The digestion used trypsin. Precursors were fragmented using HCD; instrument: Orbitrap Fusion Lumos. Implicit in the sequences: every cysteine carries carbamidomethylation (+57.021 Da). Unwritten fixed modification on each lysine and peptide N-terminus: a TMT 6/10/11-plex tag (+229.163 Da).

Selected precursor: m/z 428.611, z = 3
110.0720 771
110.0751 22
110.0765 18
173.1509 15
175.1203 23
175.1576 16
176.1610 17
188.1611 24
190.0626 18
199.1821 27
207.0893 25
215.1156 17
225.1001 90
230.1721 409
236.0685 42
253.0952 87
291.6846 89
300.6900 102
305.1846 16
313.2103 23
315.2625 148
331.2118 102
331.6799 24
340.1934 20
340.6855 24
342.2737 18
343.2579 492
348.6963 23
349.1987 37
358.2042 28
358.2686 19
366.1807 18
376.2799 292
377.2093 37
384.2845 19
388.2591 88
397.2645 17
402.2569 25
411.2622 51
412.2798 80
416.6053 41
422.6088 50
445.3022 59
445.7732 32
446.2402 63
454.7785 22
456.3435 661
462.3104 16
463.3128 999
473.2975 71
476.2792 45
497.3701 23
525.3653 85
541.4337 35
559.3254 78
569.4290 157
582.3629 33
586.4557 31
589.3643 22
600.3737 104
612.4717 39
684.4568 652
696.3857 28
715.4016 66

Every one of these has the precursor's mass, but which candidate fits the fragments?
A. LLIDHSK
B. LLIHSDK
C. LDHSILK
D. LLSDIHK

A
Matches among the b and y ions: 12 for A, 8 for B, 3 for C and 4 for D.

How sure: confident, 99%
What each peak is: y1 (376.2799), y2 (463.3128), y3 (600.3737), y3++ (300.6900), y4 (715.4016), y4++ (358.2042), b1 (343.2579), b2 (456.3435), b3 (569.4290), b4 (684.4568), b5++ (411.2622), b6++ (454.7785), y1-H2O (358.2686), y2-H2O (445.3022), y3-H2O (582.3629), y3-H2O++ (291.6846), y4-H2O++ (349.1987), b5-H2O++ (402.2569), b6-H2O++ (445.7732), a1 (315.2625), a3 (541.4337), precursor-H2O+++ (422.6088), internal HS-H2O (207.0893), internal HS (225.1001), internal DH (253.0952), internal IDH (366.1807), imm H (110.0720), tag ion (230.1721)